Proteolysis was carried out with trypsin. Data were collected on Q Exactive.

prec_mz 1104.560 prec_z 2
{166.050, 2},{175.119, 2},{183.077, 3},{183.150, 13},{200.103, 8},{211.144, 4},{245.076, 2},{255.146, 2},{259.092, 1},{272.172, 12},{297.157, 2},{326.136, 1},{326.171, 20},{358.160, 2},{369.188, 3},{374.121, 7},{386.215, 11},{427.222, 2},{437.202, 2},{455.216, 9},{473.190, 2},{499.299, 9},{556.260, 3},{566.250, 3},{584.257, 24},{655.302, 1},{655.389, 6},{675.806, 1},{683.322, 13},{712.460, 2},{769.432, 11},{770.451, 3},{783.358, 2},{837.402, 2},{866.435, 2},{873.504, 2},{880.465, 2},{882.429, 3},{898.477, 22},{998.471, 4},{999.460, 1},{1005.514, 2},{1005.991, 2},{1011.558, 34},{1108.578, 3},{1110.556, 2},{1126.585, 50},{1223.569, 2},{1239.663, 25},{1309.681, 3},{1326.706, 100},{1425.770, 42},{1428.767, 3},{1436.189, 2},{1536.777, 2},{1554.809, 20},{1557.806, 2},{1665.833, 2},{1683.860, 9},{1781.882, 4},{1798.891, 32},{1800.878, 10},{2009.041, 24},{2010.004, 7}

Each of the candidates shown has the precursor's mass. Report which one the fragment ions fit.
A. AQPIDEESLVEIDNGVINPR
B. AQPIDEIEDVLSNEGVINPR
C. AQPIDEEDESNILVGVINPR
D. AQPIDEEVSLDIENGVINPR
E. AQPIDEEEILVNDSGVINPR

D - AQPIDEEVSLDIENGVINPR. How many b and y ions does each candidate match? 15 for A, 12 for B, 13 for C, 20 for D and 13 for E.

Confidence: 99%
Ions assigned: 175.119 [y(1)], 183.077 [b(2)-NH3], 183.150 [int(PI-CO)], 200.103 [b(2)], 211.144 [int(PI)], 245.076 [int(DE)], 255.146 [y(2)-NH3], 259.092 [int(EE)], 272.172 [y(2)], 297.157 [b(3)], 326.171 [int(PID)], 358.160 [int(IDE)], 369.188 [y(3)-NH3], 374.121 [int(DEE)], 386.215 [y(3)], 455.216 [int(PIDE)], 473.190 [int(DEEV)], 499.299 [y(4)], 584.257 [int(PIDEE)], 655.389 [y(6)], 683.322 [int(PIDEEV)], 769.432 [y(7)], 783.358 [b(7)], 880.465 [y(8)-H2O], 882.429 [b(8)], 898.477 [y(8)], 1011.558 [y(9)], 1108.578 [y(10)-H2O], 1126.585 [y(10)], 1239.663 [y(11)], 1309.681 [y(12)-NH3], 1326.706 [y(12)], 1425.770 [y(13)], 1554.809 [y(14)], 1665.833 [y(15)-H2O], 1683.860 [y(15)], 1798.891 [y(16)], 2009.041 [y(18)]